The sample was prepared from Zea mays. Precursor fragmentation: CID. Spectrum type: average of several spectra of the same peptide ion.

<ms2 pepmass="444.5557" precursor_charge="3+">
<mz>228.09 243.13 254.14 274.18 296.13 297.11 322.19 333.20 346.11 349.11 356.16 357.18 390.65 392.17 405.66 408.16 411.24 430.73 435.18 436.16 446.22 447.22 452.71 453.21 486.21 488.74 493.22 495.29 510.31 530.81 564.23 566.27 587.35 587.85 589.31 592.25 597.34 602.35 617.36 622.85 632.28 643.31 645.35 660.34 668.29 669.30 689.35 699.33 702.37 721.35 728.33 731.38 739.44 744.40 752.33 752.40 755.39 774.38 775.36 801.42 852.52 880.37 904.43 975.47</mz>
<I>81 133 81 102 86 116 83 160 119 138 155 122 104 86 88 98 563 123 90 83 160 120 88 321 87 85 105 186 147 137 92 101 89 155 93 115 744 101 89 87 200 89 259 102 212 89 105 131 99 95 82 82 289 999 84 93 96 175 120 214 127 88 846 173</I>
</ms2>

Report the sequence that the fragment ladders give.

For precursor m/z 444.5557 and charge 3+: neutral mass 1330.645 Da.

The y ladder begins at 19.018 (water plus a proton) and is read from the C-terminus:
y2 274.18: +255.16 = a mass that would fit R + V
y3 411.24: +137.06 = H
y4 510.31: +99.07 = V
y5 597.34: +87.03 = S
y6 744.40: +147.06 = F
y? 904.43: +160.03 = a mass that would fit C + G
y? 975.47: +71.04 = A
Step from the final y ion to the whole peptide (MH+): 356.18 = a stretch that the mass alone does not identify

We read the b series from the N-terminus, starting from a proton (1.007):
b2 243.13: +242.12 = a mass that would fit E + L/I, or K + N
b3 357.18: +114.05 = N

Together the steps give [242.12 Da]NA[160.03 Da]FSVH[255.16 Da], with each open stretch written as its mass.

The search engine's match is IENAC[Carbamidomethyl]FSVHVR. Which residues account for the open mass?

242.12 Da is IE, whose residues add up to 242.127.
160.03 Da is C[Carbamidomethyl], whose residues add up to 160.031.
255.16 Da is VR, whose residues add up to 255.170.
Its calculated mass is 1330.645 Da, and the precursor gives 1330.645.

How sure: confident, 99%
Interpreted peaks: b2 = 243.13, y2 = 274.18, internal NAC[Carbamidomethyl] = 346.11, b3 = 357.18, y3 = 411.24, y7++ = 452.71, y4 = 510.31, y5 = 597.34, y6 = 744.40, y7 = 904.43, y8 = 975.47